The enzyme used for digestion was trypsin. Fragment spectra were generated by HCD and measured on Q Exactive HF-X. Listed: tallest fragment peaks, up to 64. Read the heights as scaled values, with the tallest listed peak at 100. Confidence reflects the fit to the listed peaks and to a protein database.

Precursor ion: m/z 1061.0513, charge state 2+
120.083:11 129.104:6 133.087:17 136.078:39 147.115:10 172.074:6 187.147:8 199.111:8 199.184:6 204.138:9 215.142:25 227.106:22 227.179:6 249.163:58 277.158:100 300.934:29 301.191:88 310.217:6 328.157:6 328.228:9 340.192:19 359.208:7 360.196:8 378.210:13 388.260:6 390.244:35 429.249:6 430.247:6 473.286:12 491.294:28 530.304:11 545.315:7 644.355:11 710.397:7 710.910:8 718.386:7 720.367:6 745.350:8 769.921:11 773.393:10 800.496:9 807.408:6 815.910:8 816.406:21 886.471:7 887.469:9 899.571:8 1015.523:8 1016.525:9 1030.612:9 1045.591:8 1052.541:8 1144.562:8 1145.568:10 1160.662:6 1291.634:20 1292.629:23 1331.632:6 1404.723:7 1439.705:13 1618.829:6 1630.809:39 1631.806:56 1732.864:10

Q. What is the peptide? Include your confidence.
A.
#1 YLLTPEIFEELENTQPGK (confidence 99%)

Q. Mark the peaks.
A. 120.083 F immonium | 129.104 y1-H2O | 136.078 Y immonium | 147.115 y1 | 187.147 int LT-CO | 199.111 int TP | 199.184 int LL-CO | 204.138 y2 | 215.142 int LT | 227.106 int PE | 227.179 int LL | 249.163 a2 | 277.158 b2 | 301.191 y3 | 310.217 int LLT-H2O | 328.157 int TPE | 328.228 int LLT | 340.192 int PEI | 390.244 b3 | 429.249 y4 | 473.286 b4-H2O | 491.294 b4 | 530.304 y5 | 644.355 y6 | 745.350 int PEIFEE | 773.393 y7 | 807.408 y14-NH3++ | 815.910 y14++ | 886.471 y8 | 1015.523 y9 | 1016.525 y9 M+1 | 1052.541 precursor-NH3++ | 1144.562 y10 | 1145.568 y10 M+1 | 1291.634 y11 | 1292.629 y11 M+1 | 1404.723 y12 | 1630.809 y14 | 1631.806 y14 M+1

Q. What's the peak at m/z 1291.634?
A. The peak at m/z 1291.634 is the ion y11, which here means the last 11 residues (FEELENTQPGK), charge 1+.

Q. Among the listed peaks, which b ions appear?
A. b2, b3 and b4.